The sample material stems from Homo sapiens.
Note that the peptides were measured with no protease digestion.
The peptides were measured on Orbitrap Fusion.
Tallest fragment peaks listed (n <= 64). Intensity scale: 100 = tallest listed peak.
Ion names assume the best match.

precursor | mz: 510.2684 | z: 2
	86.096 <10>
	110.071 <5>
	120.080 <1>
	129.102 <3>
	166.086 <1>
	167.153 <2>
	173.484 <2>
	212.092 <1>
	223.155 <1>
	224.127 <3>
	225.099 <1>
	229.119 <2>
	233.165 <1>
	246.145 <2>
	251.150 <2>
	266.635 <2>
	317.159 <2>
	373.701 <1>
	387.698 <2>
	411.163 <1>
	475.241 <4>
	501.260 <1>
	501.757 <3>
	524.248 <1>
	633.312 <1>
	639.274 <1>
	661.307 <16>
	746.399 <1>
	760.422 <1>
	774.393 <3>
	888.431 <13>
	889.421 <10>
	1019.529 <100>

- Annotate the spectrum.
  246.145,y2
251.150,b2
475.241,b4
266.635,b5++
661.307,b6
774.393,b7
387.698,b7++
888.431,b8
229.119,y2-NH3
223.155,a2
633.312,a6
746.399,a7
501.260,p-H2O++
501.757,p-NH3++
1019.529,p
411.163,SHGE internal
86.096,immonium L/I
110.071,immonium H

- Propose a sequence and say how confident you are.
  HLSHGEINL
Estimated confidence: 99%

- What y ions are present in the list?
  y2.

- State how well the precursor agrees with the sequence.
  That is an error of +2.6 ppm, since the calculated m/z is 510.2671.

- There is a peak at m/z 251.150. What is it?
  Assignment for m/z 251.150: b2, i.e. the first 2 residues (HL), charge 1+.